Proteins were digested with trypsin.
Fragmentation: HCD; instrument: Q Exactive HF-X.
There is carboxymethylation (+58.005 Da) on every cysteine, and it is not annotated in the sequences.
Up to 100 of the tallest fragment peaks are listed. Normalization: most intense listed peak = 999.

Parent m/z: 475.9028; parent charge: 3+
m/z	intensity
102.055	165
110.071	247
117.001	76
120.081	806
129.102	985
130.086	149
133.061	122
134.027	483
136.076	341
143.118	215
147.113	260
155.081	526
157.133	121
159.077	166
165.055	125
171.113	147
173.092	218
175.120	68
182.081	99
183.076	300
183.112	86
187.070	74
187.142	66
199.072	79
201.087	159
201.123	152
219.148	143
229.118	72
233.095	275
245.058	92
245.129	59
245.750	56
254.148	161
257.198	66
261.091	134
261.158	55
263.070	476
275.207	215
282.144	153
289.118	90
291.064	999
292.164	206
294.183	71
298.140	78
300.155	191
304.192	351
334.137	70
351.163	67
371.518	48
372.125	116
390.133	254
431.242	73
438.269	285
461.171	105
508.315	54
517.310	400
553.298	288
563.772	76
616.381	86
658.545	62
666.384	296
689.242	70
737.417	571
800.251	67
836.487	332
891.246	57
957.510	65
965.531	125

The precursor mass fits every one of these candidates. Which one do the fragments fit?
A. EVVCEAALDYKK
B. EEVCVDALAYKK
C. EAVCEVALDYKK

Choice C, EAVCEVALDYKK. How many b and y ions does each candidate match? 7 for A, 3 for B and 12 for C.

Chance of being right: 99%
Ion assignments:
m/z 147.113: y1
m/z 275.207: y2
m/z 438.269: y3
m/z 553.298: y4
m/z 666.384: y5
m/z 737.417: y6
m/z 836.487: y7
m/z 965.531: y8
m/z 563.772: y9^2
m/z 201.087: b2
m/z 300.155: b3
m/z 461.171: b4
m/z 129.102: y1-18
m/z 130.086: y1-17
m/z 257.198: y2-18
m/z 183.076: b2-18
m/z 282.144: b3-18
m/z 102.055: a1
m/z 173.092: a2
m/z 372.125: int(VCE-18)
m/z 390.133: int(VCE)
m/z 136.076: Y immonium